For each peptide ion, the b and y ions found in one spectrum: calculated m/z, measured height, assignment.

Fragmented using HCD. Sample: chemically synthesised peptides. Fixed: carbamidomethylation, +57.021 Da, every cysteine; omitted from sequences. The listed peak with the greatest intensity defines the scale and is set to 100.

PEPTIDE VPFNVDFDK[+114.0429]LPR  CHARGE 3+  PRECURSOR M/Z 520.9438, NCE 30
136.589 1 y2++
175.119 13 y1
193.132 3 y3++
197.128 11 b2
272.172 100 y2
314.200 17 y4++
344.197 2 b3
371.714 9 y5++
385.256 57 y3
445.248 18 y6++
458.240 20 b4
502.762 3 y7++
552.296 8 y8++
557.308 10 b5
609.317 7 y9++
627.394 28 y4
672.335 27 b6
682.852 13 y10++
731.378 34 y11++
742.421 28 y5
819.404 5 b7
889.489 17 y6
934.430 8 b8
1004.516 23 y7
1103.584 7 y8
1217.627 5 y9

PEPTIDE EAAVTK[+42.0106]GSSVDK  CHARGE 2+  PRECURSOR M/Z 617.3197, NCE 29
147.113 26 y1
201.087 15 b2
262.140 15 y2
272.124 34 b3
371.193 4 b4
432.227 19 y8++
448.240 4 y4
472.240 3 b5
481.761 9 y9++
517.280 4 y10++
535.272 4 y5
592.294 42 y6
699.367 3 b7
762.399 29 y7
863.447 100 y8
962.515 23 y9
1033.552 24 y10

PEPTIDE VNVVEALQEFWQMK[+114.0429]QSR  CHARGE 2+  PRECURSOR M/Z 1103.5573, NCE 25
175.119 18 y1
214.119 31 b2
262.151 33 y2
313.187 56 b3
390.210 44 y3
412.255 32 b4
541.298 28 b5
612.335 59 b6
632.347 53 y4
725.419 67 b7
763.388 59 y5
853.478 23 b8
891.447 76 y6
897.933 30 y13++
947.467 45 y14++
982.520 44 b9
1077.526 98 y7
1129.589 29 b10
1224.594 70 y8
1315.668 24 b11
1353.637 100 y9
1481.695 96 y10
1594.779 45 y11
1665.817 22 y12

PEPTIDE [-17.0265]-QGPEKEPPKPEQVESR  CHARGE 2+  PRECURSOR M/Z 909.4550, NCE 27
175.119 2 y1
262.151 12 y2
266.114 3 b3
391.194 2 y3
395.156 6 b4
490.262 2 y4
523.251 10 b5
583.812 13 y10++
618.321 5 y5
648.333 3 y11++
652.294 64 b6
712.381 10 y12++
749.346 3 b7
825.428 3 y14++
844.416 22 y7
974.494 9 b9
1069.564 8 y9
1166.616 100 y10
1295.659 12 y11
1556.759 5 b14

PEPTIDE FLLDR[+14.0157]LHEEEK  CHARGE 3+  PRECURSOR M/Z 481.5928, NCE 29
147.113 5 y1
261.160 7 b2
276.155 6 y2
405.198 3 y3
477.754 6 y7++
519.790 1 b8++
534.241 4 y4
535.267 11 y8++
584.311 5 b9++
591.809 100 y9++
648.351 43 y10++
671.299 2 y5

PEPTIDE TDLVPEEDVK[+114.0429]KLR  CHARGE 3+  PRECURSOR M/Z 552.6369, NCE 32
175.119 3 y1
217.082 17 b2
288.203 2 y2
330.166 18 b3
416.298 3 y3
429.234 2 b4
501.291 3 y7++
565.812 6 y8++
614.338 100 y9++
658.436 4 y4
663.872 12 y10++
720.414 3 y11++
757.504 4 y5
777.928 1 y12++
872.531 4 y6
1001.574 9 y7
1130.616 5 y8
1227.669 6 y9

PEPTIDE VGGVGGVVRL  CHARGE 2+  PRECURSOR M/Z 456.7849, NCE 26
157.097 15 b2
214.119 26 b3
288.203 3 y2
313.187 10 b4
350.229 2 y7++
370.208 1 b5
387.271 6 y3
391.238 2 b9++
427.230 1 b6
486.340 3 y4
543.361 15 y5
600.383 100 y6
699.451 7 y7
756.473 19 y8
813.494 38 y9